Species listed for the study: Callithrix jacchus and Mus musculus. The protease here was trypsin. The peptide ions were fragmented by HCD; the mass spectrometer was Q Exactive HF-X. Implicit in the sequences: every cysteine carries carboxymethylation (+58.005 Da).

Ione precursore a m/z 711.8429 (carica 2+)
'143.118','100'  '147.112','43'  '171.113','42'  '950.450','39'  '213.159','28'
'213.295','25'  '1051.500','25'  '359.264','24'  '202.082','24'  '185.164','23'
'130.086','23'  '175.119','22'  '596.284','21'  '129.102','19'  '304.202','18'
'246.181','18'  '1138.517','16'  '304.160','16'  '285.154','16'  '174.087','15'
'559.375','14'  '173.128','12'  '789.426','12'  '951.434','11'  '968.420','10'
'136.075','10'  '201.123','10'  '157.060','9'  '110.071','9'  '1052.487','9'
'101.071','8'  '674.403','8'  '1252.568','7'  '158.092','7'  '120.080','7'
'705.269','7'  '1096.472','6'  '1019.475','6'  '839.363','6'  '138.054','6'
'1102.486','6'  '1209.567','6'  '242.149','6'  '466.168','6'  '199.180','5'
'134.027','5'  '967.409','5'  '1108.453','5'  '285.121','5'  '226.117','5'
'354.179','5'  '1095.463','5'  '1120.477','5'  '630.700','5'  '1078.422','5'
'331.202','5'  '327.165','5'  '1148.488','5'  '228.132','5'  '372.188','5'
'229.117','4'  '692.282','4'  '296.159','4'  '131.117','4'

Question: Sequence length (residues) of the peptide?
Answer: 13 amino acid residues.

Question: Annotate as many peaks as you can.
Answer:
- 129.102: y1-H2O
- 130.086: y1-NH3
- 143.118: a2
- 147.112: y1
- 171.113: b2
- 173.128: int. SI-CO
- 174.087: int. NS-CO
- 185.164: int. LV-CO
- 201.123: int. SI
- 202.082: int. NS
- 213.159: int. LV
- 228.132: int. LN
- 246.181: y2
- 285.154: b3
- 354.179: b4-H2O
- 359.264: y3
- 372.188: b4
- 559.375: y5
- 674.403: y6
- 789.426: y7
- 950.450: y8
- 1051.500: y9
- 1138.517: y10
- 1252.568: y11

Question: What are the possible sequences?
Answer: GLNSTCDDSILVK (99%)

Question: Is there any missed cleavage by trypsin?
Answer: Missed sites: 0.

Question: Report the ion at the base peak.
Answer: Assignment for m/z 143.118: a2, i.e. the first 2 residues (GL), charge 1+, minus CO.

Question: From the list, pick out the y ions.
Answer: y1, y2, y3, y5, y6, y7, y8, y9, y10 and y11.

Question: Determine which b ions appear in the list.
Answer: b2, b3 and b4.